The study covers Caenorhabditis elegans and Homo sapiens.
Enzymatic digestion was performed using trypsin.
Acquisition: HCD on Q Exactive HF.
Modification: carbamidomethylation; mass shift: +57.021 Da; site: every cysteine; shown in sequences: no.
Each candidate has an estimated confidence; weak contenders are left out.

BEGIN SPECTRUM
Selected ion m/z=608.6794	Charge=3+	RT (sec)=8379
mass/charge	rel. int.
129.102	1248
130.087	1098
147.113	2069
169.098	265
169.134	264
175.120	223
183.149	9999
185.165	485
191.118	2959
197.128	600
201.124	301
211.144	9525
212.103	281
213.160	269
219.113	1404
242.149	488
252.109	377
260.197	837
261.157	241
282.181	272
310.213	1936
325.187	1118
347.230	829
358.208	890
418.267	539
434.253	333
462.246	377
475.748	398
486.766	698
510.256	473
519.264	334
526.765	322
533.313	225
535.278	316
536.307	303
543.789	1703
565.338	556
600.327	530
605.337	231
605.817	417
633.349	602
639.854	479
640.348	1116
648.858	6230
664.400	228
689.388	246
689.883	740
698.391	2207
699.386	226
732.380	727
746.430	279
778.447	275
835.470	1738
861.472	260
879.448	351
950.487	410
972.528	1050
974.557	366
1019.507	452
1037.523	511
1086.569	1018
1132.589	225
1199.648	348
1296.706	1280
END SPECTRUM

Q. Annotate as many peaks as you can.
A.
147.113  y1 +K
260.197  y2 +I
347.230  y3 +S
418.267  y4 +A
565.338  y5 +F
664.400  y6 +V
778.447  y7 +N
835.470  y8 +G
972.528  y9 +H
486.766  y9(2+)
1086.569  y10 +N
543.789  y10(2+)
1199.648  y11 +I
600.327  y11(2+)
1296.706  y12 +P
648.858  y12(2+)
698.391  y13(2+) +V
219.113  b2 +FA
129.102  y1-18
130.087  y1-17
201.124  y4-17(2+)
535.278  y10-17(2+)
639.854  y12-18(2+)
640.348  y12-17(2+)
689.388  y13-18(2+)
689.883  y13-17(2+)
191.118  a2
169.098  int. AP
169.134  int. VP-28
183.149  int. PI-28
185.165  int. IV-28
197.128  int. VP
211.144  int. PI
213.160  int. IV
252.109  int. NH
282.181  int. API
310.213  int. PIV
325.187  int. PIN
462.246  int. PINH
519.264  int. PINHG

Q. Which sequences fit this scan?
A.
  FAPIVPINHGNVFASIK, almost certain, 99%

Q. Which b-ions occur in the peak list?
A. b2.

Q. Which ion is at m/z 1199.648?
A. m/z 1199.648, ion y11, the last 11 residues (INHGNVFASIK), charge 1+.

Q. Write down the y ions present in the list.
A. y1, y2, y3, y4, y5, y6, y7, y8, y9, y10, y11, y12 and y13.